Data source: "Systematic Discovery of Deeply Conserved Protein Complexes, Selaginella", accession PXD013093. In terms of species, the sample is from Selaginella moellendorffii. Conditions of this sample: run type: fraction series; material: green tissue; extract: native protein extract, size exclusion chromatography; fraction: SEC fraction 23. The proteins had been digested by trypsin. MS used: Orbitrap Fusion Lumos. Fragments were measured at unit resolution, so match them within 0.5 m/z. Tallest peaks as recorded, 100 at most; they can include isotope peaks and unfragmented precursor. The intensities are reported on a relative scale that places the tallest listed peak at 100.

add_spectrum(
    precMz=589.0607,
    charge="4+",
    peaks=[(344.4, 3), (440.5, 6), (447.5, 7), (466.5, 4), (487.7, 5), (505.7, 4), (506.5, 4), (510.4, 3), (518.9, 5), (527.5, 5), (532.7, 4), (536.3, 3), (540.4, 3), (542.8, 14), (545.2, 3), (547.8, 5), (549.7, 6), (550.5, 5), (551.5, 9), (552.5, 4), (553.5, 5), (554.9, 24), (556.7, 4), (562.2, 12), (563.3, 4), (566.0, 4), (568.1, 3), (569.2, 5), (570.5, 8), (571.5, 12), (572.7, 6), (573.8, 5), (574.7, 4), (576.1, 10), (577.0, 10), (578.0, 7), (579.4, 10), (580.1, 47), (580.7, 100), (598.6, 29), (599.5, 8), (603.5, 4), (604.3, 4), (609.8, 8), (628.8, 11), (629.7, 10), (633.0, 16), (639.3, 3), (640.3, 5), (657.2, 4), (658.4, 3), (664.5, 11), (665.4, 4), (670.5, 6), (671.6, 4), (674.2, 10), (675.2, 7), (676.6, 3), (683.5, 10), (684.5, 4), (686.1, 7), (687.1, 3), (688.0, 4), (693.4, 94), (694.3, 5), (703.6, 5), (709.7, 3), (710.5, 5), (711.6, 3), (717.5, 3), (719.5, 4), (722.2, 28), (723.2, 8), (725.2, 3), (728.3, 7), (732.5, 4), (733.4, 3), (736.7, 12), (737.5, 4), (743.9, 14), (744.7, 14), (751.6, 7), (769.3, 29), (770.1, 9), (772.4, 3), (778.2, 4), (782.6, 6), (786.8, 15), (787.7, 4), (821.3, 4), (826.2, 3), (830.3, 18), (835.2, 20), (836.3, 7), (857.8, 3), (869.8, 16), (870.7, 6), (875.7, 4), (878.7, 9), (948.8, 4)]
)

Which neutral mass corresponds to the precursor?
First m/z − 1.00728, then × 4: 2352.214 Da.

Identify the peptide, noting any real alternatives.
KVVISAPSEDAPMFVVGVNHEK [very high]

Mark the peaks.
580.7: y10++; 628.8: y11++; 664.5: y12++; 683.5: y6; 684.5: y6 isotope; 693.4: b20+++; 722.2: y13++; 786.8: y14++ or b15++; 830.3: y15++; 878.7: y16++

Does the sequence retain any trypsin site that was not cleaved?
1 altogether: after K1.

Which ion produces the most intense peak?
That's y10++ at m/z 580.7, in other words the last 10 residues (MFVVGVNHEK), charge 2+.

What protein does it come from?
glyceraldehyde-3-phosphate dehydrogenase (phosphorylating) (SELMODRAFT_439282, D8R3A6), residues 243 to 264; the same sequence is also encoded elsewhere (other genes: 1).